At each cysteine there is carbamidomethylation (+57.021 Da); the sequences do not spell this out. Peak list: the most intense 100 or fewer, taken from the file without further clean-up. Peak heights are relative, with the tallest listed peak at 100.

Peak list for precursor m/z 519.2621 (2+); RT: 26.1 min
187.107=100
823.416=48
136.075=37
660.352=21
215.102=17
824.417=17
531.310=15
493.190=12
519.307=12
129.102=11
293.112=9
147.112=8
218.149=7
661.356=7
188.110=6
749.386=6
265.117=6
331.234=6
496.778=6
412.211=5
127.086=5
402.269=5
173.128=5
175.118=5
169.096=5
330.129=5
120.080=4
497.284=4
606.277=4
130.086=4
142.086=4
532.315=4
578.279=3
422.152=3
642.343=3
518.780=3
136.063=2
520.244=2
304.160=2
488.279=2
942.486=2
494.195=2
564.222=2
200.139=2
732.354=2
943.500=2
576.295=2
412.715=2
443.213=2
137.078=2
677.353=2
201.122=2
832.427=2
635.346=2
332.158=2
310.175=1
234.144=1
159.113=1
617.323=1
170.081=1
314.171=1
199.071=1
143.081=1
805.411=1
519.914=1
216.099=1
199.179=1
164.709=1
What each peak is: {"147.112": "y1 +K", "218.149": "y2 +A", "331.234": "y3 +I", "402.269": "y4 +A", "531.310": "y5 +E", "660.352": "y6 +E", "823.416": "y7 +Y", "412.211": "y7++", "215.102": "b2 +DV", "129.102": "y1-H2O", "130.086": "y1-NH3", "200.139": "y2-H2O", "201.122": "y2-NH3", "642.343": "y6-H2O", "805.411": "y7-H2O", "187.107": "a2", "265.117": "int. YE-CO", "293.112": "int. YE", "314.171": "int. EAI", "330.129": "int. EEA", "422.152": "int. YEE", "443.213": "int. EEAI", "493.190": "int. YEEA", "136.075": "Y immonium", "137.078": "Y immonium M+1", "188.110": "a2 M+1", "412.715": "y7++ M+1", "494.195": "int. YEEA M+1", "532.315": "y5 M+1", "661.356": "y6 M+1", "824.417": "y7 M+1"}
Best hit: DVYEEAIAK
Conf.: 0.99
Molecular formula: C46H72N10O17
Calculated monoisotopic mass: 1036.5077 Da
Precursor error: +1.9 ppm
Intensity explained: 78%
Backbone bonds with an ion: 7 of 8
Protein: Pre-mRNA-splicing factor SYF1 (syf-1, P91175)
Organism: Caenorhabditis elegans
Observed mass: 1036.510 Da

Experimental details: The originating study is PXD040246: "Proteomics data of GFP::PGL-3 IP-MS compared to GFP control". Species: Caenorhabditis elegans. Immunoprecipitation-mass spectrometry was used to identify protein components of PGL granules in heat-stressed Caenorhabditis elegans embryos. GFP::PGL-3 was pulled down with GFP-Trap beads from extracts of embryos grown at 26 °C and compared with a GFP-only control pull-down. Conditions of this sample: material: embryos; treatment: heat stress (26 °C); extract: GFP-Trap immunoprecipitation. The proteins were cleaved with trypsin. MS2 spectra: HCD, acquired on Orbitrap Exploris 480.